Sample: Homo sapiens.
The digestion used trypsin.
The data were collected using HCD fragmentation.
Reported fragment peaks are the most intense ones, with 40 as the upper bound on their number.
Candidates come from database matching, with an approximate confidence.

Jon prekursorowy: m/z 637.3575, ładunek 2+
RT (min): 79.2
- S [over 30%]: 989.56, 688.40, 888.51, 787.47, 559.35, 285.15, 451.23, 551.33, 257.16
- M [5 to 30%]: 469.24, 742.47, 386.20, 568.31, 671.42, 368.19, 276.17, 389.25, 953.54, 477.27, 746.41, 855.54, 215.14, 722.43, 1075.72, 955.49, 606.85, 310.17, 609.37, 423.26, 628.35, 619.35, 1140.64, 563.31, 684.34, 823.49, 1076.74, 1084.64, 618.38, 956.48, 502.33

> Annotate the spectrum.
276.17 = y2; 389.25 = y3; 502.33 = y4; 559.35 = y5; 688.40 = y6; 787.47 = y7; 888.51 = y8; 989.56 = y9; 285.15 = b3; 386.20 = b4; 1084.64 = y10-H2O; 368.19 = b4-H2O; 469.24 = b5-H2O; 568.31 = b6-H2O; 257.16 = a3; 628.35 = precursor-H2O(2+); 215.14 = int LT

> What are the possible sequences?
(carb)-GALTTVEGLITR, secure